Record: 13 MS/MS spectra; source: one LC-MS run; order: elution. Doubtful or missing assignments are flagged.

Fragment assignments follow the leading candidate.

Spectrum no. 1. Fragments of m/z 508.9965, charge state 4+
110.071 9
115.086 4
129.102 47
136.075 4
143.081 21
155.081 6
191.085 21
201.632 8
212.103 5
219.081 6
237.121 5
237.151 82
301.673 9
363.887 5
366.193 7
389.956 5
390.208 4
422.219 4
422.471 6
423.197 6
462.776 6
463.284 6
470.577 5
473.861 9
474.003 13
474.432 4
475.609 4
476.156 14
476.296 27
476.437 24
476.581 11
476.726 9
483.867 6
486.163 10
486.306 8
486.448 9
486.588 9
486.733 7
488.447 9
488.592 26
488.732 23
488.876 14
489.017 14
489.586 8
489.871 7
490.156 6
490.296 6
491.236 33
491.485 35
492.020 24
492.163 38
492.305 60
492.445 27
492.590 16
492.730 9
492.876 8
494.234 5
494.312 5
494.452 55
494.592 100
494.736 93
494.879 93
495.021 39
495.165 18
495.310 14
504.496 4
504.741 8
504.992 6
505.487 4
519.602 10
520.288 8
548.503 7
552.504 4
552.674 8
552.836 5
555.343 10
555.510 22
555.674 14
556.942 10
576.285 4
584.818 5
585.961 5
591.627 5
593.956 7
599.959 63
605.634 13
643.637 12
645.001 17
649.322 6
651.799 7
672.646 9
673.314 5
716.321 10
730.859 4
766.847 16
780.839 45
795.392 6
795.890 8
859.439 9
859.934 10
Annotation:
191.085: a2
201.632: y3^2+
219.081: b2
237.151: y4^2+
301.673: y5^2+
366.193: y6^2+
422.219: y13^4+
422.471: y13^4+ isotope
494.736: y8^2+
504.496: precursor-H2O^4+
504.741: precursor-NH3^4+
504.992: precursor-NH3^4+ isotope
519.602: y12^3+
605.634: y14^3+
649.322: y15^3+
651.799: b10^2+
716.321: b11^2+
780.839: b12^2+
Possible sequences:
  SMEEQRQRQEEEARRA (firm)

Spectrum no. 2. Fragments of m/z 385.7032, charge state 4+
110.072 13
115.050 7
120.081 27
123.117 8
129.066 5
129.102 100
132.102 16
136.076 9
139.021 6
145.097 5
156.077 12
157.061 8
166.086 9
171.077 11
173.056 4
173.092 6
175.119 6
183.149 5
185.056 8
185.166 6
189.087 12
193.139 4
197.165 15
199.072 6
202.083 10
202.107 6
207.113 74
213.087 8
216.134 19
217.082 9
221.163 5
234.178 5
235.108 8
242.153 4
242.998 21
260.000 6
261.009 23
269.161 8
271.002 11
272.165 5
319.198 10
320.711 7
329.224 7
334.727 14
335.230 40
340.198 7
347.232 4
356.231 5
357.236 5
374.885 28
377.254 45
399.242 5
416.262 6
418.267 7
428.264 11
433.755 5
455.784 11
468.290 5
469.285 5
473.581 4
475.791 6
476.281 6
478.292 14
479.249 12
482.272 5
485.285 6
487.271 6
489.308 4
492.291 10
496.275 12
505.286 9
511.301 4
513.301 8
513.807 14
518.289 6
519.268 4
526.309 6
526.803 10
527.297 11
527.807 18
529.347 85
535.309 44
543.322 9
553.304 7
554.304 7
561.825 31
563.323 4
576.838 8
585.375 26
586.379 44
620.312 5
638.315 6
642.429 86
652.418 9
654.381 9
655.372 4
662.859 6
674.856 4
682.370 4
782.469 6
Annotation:
110.072: immonium H
132.102: y1
185.056: b2-NH3
202.083: b2
269.161: y2
340.198: y3
374.885: y9^3+
455.784: y7^2+
468.290: y4
513.301: y8^2+
553.304: y9-NH3^2+
561.825: y9^2+
654.381: y5
782.469: y6
Possible sequences:
  SNTDPDKKWKAHL (good)

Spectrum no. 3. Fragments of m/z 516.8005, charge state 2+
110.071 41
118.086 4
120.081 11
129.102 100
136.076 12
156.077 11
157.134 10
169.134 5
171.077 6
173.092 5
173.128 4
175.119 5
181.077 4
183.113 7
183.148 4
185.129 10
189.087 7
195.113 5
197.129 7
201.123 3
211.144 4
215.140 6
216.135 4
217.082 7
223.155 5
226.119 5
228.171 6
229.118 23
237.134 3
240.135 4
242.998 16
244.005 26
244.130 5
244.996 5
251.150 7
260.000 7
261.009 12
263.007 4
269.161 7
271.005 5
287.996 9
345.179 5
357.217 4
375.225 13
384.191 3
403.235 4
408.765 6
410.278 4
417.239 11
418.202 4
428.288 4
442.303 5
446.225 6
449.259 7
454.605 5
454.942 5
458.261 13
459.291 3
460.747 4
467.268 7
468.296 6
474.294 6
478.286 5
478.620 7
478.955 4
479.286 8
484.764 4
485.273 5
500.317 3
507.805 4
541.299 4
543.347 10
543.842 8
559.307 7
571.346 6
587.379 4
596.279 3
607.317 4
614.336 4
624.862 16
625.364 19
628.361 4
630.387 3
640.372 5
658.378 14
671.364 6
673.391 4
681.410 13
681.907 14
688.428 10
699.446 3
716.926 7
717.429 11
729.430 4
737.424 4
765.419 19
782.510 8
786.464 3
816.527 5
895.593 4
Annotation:
118.086: y1
189.087: a2
217.082: b2
229.118: y2-H2O
345.179: b3
357.217: y3-H2O
375.225: y3
408.765: y7^2+
446.225: b4
449.259: b8-H2O^2+
458.261: b8^2+
474.294: y4
507.805: precursor-H2O^2+
541.299: b5-H2O
559.307: b5
587.379: y5
630.387: a6
640.372: b6-H2O
658.378: b6
688.428: y6
786.464: b7
816.527: y7
Possible sequences:
  TDKTLVKEV (firm)

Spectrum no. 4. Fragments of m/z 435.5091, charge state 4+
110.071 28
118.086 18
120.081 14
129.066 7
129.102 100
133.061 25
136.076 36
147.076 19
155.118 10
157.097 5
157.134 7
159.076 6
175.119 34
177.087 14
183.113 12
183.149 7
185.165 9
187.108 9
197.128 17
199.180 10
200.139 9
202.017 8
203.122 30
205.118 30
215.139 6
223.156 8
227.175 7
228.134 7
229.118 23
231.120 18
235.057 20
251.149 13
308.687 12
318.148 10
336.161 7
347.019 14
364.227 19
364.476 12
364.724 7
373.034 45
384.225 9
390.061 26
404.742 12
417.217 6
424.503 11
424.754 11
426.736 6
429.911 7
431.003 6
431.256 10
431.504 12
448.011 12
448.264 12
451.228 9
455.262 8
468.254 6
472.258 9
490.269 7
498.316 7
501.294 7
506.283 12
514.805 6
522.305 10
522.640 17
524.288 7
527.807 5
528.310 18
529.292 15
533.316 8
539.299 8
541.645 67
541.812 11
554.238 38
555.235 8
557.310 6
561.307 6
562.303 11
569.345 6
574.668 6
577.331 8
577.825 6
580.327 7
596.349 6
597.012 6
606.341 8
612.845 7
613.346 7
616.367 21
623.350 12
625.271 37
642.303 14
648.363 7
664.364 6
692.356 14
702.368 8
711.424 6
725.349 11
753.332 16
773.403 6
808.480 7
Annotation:
129.102: a2
157.097: b2
175.119: y1
364.227: y13^4+
364.476: y13^4+ isotope
364.724: y7^2+
431.003: precursor-H2O^4+
431.256: precursor-NH3^4+
431.504: precursor-NH3^4+ isotope
498.316: y4-NH3
506.283: b9^2+
514.805: y10^2+
522.305: b15^3+
522.640: b15^3+ isotope
528.310: y14^3+
541.812: b10^2+
569.345: y5-NH3
577.331: b11^2+
612.845: b12^2+
613.346: b12^2+ isotope
648.363: b13^2+
711.424: b6
Possible sequences:
  VGEIRRTAQAAAALRR (firm)

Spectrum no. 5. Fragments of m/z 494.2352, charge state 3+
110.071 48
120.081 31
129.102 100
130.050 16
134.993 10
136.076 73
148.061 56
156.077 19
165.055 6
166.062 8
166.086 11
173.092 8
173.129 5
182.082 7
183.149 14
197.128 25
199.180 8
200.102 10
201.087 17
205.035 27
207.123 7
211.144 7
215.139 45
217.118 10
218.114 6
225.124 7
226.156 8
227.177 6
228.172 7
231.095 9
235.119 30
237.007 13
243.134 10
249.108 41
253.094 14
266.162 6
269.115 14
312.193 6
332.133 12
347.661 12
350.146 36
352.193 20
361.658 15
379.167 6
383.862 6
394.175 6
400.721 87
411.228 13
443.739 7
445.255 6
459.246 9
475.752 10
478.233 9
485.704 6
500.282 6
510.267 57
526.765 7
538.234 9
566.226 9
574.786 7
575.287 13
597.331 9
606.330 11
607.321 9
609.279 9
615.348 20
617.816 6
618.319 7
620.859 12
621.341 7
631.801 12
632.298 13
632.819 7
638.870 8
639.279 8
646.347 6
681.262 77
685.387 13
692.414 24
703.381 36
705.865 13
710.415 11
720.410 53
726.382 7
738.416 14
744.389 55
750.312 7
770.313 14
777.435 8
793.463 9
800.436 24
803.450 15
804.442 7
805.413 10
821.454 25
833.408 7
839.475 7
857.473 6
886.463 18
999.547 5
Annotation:
110.071: immonium H
130.050: y1-H2O
136.076: immonium Y
148.061: y1
332.133: b6-H2O^2+
350.146: int(PHD)
352.193: y6^2+
379.167: y3
383.862: y10^3+
400.721: y7^2+
478.233: y4
526.765: y9^2+
575.287: y10^2+
606.330: y5
681.262: b6
703.381: y6
800.436: y7
Possible sequences:
  [Gln->pyro-Glu]-QGYPHDPPKVKCE (firm)

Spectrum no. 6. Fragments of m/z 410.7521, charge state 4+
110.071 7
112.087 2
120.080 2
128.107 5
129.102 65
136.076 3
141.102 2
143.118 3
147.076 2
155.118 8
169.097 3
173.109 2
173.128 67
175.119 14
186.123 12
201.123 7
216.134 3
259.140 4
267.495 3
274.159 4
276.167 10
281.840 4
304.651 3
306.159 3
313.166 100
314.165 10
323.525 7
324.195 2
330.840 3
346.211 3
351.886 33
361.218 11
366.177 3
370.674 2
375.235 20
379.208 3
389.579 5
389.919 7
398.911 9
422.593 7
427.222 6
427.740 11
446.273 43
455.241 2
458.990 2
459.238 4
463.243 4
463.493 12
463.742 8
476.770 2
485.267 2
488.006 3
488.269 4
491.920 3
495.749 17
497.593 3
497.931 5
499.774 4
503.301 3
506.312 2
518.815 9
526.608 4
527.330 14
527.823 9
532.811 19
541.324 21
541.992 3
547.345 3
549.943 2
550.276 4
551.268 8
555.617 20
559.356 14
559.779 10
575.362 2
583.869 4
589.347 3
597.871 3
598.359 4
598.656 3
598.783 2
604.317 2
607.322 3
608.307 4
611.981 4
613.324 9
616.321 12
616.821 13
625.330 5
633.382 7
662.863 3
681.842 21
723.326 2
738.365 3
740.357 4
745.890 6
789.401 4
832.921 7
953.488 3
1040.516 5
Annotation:
112.087: immonium R-NH3
136.076: immonium Y
175.119: y1
259.140: y2-NH3
267.495: b6^3+
274.159: b4^2+
276.167: y2
323.525: b8^3+
361.218: b9^3+
375.235: y3
398.911: b10^3+
422.593: b11^3+
427.740: b7-NH3^2+
446.273: y4
532.811: b9-NH3^2+
541.324: b9^2+
547.345: y10^2+
559.356: y5
589.347: b10-NH3^2+
597.871: b10^2+
633.382: b11^2+
Possible sequences:
  ARYRPRAPIIAVTR (firm)

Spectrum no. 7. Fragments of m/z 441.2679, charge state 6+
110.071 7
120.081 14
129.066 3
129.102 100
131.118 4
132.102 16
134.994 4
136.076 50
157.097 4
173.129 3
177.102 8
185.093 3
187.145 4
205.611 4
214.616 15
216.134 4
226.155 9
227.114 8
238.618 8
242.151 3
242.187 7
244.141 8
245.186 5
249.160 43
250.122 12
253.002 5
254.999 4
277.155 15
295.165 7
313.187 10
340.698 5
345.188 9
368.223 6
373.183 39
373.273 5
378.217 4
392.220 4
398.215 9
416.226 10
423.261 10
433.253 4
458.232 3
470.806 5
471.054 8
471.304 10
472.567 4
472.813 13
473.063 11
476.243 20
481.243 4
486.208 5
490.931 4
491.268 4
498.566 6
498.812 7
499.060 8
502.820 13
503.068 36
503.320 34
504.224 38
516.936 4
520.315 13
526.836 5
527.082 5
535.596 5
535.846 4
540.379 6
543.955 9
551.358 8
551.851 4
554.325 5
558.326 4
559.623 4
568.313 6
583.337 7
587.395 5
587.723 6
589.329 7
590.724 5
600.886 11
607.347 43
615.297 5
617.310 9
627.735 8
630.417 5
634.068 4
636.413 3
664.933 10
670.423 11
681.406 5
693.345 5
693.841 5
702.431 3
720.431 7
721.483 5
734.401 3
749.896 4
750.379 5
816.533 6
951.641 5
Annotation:
227.114: b2-NH3
244.141: b2
250.122: y2
345.188: a3
373.183: b3
378.217: y3
486.208: b4-H2O
504.224: b4
551.358: y9^2+
590.724: y15^3+
600.886: y10^2+
617.310: b5
664.933: y11^2+
721.483: y12^2+
Possible sequences:
  SREMLQQSKILKVIRKNLVKKC (tentative)
  SREMLQQSKILKVIRKNIVKKC (tentative)
The sequence fits with Ile and with Leu.

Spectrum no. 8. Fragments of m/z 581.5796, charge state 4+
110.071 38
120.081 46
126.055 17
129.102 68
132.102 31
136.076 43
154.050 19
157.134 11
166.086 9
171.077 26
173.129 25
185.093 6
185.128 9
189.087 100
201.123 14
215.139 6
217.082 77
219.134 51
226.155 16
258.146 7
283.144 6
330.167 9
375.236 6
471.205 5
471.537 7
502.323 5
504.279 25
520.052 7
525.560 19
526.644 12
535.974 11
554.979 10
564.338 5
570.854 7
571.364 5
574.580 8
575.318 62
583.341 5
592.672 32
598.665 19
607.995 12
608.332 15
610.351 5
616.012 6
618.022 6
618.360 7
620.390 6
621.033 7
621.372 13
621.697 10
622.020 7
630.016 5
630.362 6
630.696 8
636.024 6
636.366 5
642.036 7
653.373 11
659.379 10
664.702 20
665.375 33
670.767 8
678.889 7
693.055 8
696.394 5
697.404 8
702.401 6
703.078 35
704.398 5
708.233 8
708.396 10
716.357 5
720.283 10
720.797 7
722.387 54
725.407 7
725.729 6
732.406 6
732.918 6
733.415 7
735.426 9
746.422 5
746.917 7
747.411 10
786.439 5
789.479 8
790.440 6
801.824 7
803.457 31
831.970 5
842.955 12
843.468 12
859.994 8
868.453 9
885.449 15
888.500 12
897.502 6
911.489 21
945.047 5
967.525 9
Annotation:
110.071: immonium H
132.102: y1
189.087: a2
201.123: y2-H2O
217.082: b2
219.134: y2
258.146: int(GIS)
330.167: b3
502.323: y5
607.995: b16^3+
608.332: b16^3+ isotope
618.022: y16^3+
618.360: y16^3+ isotope
621.372: y6-H2O
664.702: b18^3+
665.375: y18^3+
678.889: b12^2+
702.401: b19^3+
703.078: y19^3+
735.426: y7-H2O
842.955: b15^2+
868.453: y8
911.489: b16^2+
967.525: y9
Possible sequences:
  SELAAHQKKILHVDNHIGISI (firm)

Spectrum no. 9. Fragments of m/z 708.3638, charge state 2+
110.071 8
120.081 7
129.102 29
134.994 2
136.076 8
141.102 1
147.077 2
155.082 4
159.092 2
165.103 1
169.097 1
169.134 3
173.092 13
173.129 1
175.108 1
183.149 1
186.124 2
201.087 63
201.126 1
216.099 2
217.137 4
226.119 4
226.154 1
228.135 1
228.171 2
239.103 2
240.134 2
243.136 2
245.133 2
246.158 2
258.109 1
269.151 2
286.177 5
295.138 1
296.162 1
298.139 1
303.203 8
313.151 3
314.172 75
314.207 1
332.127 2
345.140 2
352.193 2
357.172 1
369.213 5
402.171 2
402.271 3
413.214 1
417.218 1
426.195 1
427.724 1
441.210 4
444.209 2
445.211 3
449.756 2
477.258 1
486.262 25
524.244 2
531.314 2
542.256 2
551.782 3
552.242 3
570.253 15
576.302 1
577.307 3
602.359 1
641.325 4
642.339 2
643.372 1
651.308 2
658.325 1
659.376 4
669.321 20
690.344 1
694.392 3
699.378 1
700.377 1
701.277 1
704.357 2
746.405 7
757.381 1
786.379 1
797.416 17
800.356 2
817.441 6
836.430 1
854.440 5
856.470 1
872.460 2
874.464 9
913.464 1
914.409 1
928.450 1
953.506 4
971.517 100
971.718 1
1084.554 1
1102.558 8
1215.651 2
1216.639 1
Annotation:
155.082: int(PG)
173.092: a2
175.108: y2
186.124: int(KG)
201.087: b2
216.099: int(GAS)
217.137: int(LM-CO)
226.119: int(PGA)
228.171: int(VK)
243.136: int(EL)
245.133: int(LM)
258.109: int(GAE)
286.177: a3
296.162: b3-H2O
303.203: y3
313.151: int(PGAS)
314.172: b3
345.140: int(SGAE)
402.271: y4
417.218: a4
441.210: int(PGASGA)
445.211: b4
477.258: y11-H2O^2+
486.262: y11^2+
531.314: y5
551.782: y12^2+
659.376: y7
746.405: y8
817.441: y9
874.464: y10
953.506: y11-H2O
971.517: y11
1084.554: y12-H2O
1102.558: y12
1215.651: y13
Possible sequences:
  AELMPGASGAEVKGV (firm)

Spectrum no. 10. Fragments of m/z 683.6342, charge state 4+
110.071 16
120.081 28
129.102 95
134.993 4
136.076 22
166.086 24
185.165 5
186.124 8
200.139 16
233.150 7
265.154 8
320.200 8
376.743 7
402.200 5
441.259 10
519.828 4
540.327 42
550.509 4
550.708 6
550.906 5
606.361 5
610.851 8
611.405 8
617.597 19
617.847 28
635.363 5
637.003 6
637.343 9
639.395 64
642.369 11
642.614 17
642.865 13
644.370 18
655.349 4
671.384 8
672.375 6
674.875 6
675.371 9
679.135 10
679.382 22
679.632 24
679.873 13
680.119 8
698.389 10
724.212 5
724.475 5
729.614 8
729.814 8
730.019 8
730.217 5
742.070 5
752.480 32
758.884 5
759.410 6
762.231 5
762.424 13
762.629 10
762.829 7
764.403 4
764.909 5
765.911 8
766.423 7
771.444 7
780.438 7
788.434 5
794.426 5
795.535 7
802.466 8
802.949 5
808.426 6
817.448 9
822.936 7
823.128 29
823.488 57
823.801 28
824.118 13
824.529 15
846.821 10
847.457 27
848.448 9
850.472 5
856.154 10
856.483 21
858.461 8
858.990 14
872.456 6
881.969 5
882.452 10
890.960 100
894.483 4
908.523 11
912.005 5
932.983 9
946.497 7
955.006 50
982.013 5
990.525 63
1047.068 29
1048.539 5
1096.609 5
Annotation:
120.081: immonium F
136.076: immonium Y
166.086: y1
200.139: int(AK)
265.154: y2
320.200: b6^2+
376.743: b7^2+
441.259: b4
519.828: b10^2+
540.327: b5
637.003: y15^3+
637.343: y15^3+ isotope
639.395: b6
644.370: y10^2+
679.135: precursor-H2O^4+
679.382: precursor-NH3^4+
679.632: precursor-NH3^4+ isotope
698.389: y17^3+
752.480: b7
765.911: y12^2+
780.438: b20^3+
823.128: b21^3+
856.154: b22^3+
856.483: b22^3+ isotope
882.452: y14-NH3^2+
890.960: y14^2+
946.497: y15-NH3^2+
955.006: y15^2+
982.013: y16-NH3^2+
990.525: y16^2+
1047.068: y17^2+
1096.609: y18^2+
Possible sequences:
  QRGVVVLAKSYNEQRIRQNVQVF (firm)

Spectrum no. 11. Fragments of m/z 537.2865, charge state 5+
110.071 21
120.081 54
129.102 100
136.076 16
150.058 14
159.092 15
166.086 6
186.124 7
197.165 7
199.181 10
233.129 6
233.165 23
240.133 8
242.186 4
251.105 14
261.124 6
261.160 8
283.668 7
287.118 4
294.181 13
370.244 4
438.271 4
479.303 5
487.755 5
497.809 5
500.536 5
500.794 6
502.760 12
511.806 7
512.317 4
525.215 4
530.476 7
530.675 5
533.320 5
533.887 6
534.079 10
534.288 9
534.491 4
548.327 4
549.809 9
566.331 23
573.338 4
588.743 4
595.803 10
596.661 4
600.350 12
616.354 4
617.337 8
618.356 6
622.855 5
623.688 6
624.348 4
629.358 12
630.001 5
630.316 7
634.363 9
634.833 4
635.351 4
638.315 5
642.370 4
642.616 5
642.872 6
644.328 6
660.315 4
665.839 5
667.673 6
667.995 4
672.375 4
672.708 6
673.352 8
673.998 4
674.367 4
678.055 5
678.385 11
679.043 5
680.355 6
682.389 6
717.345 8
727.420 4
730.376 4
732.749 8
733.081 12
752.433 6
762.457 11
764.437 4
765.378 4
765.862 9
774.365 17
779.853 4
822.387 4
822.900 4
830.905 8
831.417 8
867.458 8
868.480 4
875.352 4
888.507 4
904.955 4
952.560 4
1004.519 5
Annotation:
110.071: immonium H
120.081: immonium F
136.076: immonium Y
159.092: immonium W
166.086: y1
242.186: b2
283.668: y5^2+
294.181: y2
370.244: b3
438.271: b7^2+
479.303: y4
502.760: y9^2+
511.806: b8^2+
533.887: precursor-NH3^5+
548.327: y5-H2O
566.331: y5
595.803: y10^2+
616.354: b5-H2O
617.337: b5-NH3
634.363: b5
644.328: b15^3+
660.315: y11^2+
673.352: b16^3+
682.389: b11^2+
717.345: y12^2+
752.433: y7
762.457: b6
765.862: y13-NH3^2+
774.365: y13^2+
822.387: y14-NH3^2+
830.905: y14^2+
867.458: y8
1004.519: y9
Possible sequences:
  KIQYTKIFINNEWHDSVSGKKF (firm)

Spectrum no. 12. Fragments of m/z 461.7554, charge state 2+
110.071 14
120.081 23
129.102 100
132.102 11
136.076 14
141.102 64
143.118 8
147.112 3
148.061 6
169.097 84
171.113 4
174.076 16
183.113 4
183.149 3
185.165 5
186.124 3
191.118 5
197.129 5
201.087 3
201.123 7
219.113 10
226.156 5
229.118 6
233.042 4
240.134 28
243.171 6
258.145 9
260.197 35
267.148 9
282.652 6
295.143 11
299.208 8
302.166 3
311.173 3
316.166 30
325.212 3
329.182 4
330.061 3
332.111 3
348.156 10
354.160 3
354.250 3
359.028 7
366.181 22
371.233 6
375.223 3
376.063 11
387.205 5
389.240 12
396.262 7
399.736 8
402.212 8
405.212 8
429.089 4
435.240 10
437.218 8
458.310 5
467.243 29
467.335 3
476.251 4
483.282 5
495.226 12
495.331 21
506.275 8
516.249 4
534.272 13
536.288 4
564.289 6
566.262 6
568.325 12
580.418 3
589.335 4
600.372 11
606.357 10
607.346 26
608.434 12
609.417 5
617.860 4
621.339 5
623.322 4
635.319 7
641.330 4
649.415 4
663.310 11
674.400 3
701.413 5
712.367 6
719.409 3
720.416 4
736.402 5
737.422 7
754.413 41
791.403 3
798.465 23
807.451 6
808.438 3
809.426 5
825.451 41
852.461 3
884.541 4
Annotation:
120.081: immonium F
132.102: y1
141.102: a2
169.097: b2
243.171: y2-NH3
260.197: y2
311.173: int(AEK-H2O)
316.166: b3
329.182: int(AEK)
348.156: int(FAE)
366.181: int(AFF)
371.233: y3-H2O
387.205: b7-H2O^2+
389.240: y3
437.218: int(AFFA)
476.251: int(FAEK)
495.226: int(FFAE)
506.275: a5
534.272: b5
589.335: y5-H2O
607.346: y5
635.319: a6
663.310: b6
736.402: y6-H2O
754.413: y6
791.403: b7
825.451: y7
Possible sequences:
  PAFFAEKL (firm)
Probably co-isolated: KGIPVLVGLLDHPKKEV (4+), giving b2 186.124, b3 299.208, y3 375.223, b4 396.262, b5 495.331, y5 600.372, y7 852.461

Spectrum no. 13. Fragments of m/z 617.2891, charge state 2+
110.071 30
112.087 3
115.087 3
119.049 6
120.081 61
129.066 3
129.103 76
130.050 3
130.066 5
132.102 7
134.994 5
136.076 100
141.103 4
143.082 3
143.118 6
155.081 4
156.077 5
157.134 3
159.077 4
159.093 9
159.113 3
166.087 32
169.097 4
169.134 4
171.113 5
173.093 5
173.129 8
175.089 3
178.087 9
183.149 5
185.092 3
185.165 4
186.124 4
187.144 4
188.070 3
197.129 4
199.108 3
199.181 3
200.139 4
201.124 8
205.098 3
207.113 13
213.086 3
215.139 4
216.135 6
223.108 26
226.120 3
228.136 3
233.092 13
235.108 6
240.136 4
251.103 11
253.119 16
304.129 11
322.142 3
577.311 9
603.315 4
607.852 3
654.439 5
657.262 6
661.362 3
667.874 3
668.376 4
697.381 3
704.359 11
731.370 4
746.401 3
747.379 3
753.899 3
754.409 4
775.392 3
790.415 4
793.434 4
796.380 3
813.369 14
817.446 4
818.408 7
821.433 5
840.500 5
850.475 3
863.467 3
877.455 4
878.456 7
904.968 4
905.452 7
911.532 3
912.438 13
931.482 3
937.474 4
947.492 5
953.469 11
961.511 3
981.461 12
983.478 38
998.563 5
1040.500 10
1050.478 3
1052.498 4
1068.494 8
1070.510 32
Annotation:
112.087: immonium R-NH3
120.081: immonium F
136.076: immonium Y
143.118: int(AV-CO)
159.077: int(SA)
166.087: y1
171.113: int(AV)
205.098: int(FG)
223.108: a2
233.092: b2-H2O
235.108: y2-H2O
251.103: b2
253.119: y2
304.129: b3-H2O
322.142: b3
577.311: b5
793.434: a7
813.369: y7
821.433: b7
878.456: b8
912.438: y8
953.469: a9
981.461: b9
983.478: y9
1040.500: a10
1050.478: b10-H2O
1052.498: y10-H2O
1068.494: b10
1070.510: y10
Possible sequences:
  YSAVRPFGCSF (firm)

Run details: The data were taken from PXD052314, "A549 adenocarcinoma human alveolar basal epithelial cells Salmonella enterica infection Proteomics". The study covers Escherichia coli and Homo sapiens. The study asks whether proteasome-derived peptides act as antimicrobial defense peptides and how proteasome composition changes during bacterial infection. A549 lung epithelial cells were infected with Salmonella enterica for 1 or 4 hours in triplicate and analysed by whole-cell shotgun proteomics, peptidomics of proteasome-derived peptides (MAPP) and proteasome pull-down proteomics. Was there a digestion step? No, the peptides were measured without protease treatment. MS2 spectra: HCD, acquired on Orbitrap Exploris 480.